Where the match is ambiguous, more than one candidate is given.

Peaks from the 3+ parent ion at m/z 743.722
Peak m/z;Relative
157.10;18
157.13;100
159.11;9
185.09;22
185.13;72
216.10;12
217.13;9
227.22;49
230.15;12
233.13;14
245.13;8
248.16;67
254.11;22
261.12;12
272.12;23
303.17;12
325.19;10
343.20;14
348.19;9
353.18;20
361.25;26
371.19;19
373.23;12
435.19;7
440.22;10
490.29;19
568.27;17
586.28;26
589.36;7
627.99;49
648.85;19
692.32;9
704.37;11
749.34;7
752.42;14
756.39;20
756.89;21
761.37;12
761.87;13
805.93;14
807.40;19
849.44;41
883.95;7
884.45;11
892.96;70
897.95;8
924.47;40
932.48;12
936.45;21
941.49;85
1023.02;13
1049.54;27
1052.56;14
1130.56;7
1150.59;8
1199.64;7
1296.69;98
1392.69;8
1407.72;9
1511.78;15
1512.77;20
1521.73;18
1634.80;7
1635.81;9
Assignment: ALYPSSVSQPFKGDYVEITK
Confidence in the match: 0.99
PTMs: none | Chemical formula: C103H157N23O32 | Bond coverage: 15 of 19 | Precursor neutral mass: 2228.144 Da
Peak annotations: a_2 = 157.13; y_11 = 1296.69; y_17++ = 941.49; b_2 = 185.13; y_16++ = 892.96; y_2 = 248.16; y_17+++ = 627.99; y_15++ = 849.44; y_8 = 924.47; int. PSSVSQ = 586.28; y_3 = 361.25; int. PSS = 272.12; int. PS = 185.09; int. PSS-H2O = 254.11; y_13++ isotope = 756.89; y_13++ = 756.39; y_11++ = 648.85; y_4 = 490.29; int. PSSV = 371.19; int. PS-CO = 157.10; y_13 = 1511.78; y_14++ = 805.93; y_6 = 752.42; y_9 = 1052.56; int. YP-CO = 233.13; y_18++ = 1023.02; int. SQ = 216.10; y_2-H2O = 230.15; y_17-H2O++ = 932.48; int. YP = 261.12; int. PFK = 373.23; y_16-NH3++ = 884.45; y_12-NH3++ = 704.37; b_3 = 348.19; y_12-NH3 = 1407.72; int. PF-CO = 217.13; int. PF = 245.13; y_5 = 589.36; int. YPSS = 435.19; y_10 = 1199.64; y_16-H2O++ = 883.95

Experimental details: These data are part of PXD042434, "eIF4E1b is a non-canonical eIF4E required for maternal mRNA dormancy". Source species: Danio rerio. The study asks how the germline-specific cap-binding protein eIF4E1b stores and represses maternal mRNAs in zebrafish. Interaction partners were identified by anti-GFP immunoprecipitation with mass spectrometry from oocytes and embryos expressing GFP-tagged eIF4E1b or eIF4E1c, with wild-type lysates as bead controls. TMT proteomics of embryo stages and proteomics of mutant gonads were also performed. Protein cleavage by trypsin. Ion dissociation was performed by HCD.